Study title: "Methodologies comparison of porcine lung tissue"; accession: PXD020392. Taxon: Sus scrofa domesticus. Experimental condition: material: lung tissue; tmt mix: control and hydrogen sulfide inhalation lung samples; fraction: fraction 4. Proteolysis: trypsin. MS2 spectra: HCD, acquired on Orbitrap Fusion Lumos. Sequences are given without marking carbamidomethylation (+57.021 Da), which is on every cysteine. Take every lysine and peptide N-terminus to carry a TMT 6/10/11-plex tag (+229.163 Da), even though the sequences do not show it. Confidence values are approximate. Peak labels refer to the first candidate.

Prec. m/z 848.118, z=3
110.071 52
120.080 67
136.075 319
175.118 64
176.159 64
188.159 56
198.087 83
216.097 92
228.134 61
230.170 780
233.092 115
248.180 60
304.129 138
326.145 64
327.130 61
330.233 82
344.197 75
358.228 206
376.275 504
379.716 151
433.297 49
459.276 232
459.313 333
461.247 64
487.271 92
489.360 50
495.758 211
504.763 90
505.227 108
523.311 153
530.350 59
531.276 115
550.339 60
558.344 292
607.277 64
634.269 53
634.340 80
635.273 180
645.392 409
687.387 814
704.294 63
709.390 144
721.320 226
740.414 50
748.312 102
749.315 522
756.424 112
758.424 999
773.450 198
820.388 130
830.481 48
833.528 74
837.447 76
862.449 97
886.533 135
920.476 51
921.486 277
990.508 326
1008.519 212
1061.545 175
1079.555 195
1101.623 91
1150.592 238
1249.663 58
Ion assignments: 136.075 (imm(Y)), 198.087 (int. QS-H2O), 216.097 (int. QS), 228.134 (int. VQ), 230.170 (whole tag), 330.233 (a1), 358.228 (b1), 376.275 (y1), 459.276 (b2), 459.313 (y2-CH4SO), 523.311 (y2), 530.350 (a3), 558.344 (b3), 645.392 (y3-CH4SO), 687.387 (b4), 709.390 (y3), 740.414 (b5-H2O), 758.424 (b5), 773.450 (y4-CH4SO), 837.447 (y4), 886.533 (y5-CH4SO), 921.486 (b6), 990.508 (b7-H2O), 1008.519 (b7), 1061.545 (b8-H2O), 1079.555 (b8), 1101.623 (y7-CH4SO), 1150.592 (b9), 1249.663 (b10)
Possible identities: {"QTVEAYSAAVQSQLQWM(ox)K": "99%"}
Modifications: oxidation on M17 | Formula: C107[13C]8H182N26[15N]2O34S | Calculated monoisotopic mass: 2541.3303 Da | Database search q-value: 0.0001
Likely also present: QEFIDGILSSK (2+), giving 487.271 (b2), 550.339 (y3), 634.340 (b3), 833.528 (y6), 862.449 (b5)